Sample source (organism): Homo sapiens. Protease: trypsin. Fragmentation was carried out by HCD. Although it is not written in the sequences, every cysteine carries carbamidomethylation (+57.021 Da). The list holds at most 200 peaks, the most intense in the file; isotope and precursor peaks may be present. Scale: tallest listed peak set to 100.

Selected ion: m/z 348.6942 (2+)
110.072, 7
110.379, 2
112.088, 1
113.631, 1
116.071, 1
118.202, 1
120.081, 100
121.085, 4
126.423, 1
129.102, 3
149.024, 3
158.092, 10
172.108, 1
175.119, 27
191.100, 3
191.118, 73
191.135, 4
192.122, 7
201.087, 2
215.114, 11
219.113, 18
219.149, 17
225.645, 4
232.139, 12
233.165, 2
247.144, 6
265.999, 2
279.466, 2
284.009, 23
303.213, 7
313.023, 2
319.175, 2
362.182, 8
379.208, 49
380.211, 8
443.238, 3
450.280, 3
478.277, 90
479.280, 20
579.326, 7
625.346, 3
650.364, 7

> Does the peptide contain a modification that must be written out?
No, nothing to report.

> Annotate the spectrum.
175.12 [y1 +R]; 232.14 [y2 +G]; 379.21 [y3 +F]; 478.28 [y4 +V]; 625.35 [y5 +F]; 219.11 [b2 +AF]; 158.09 [y1-NH3]; 215.11 [y2-NH3]; 362.18 [y3-NH3]; 191.12 [a2]; 219.15 [int(FV-CO)]; 247.14 [int(FV)]; 112.09 [imm R-NH3]; 120.08 [imm F]; 121.09 [imm F M+1]; 192.12 [a2 M+1]; 380.21 [y3 M+1]; 479.28 [y4 M+1]

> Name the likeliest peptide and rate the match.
{"AFVFGR": "secure, 99%"}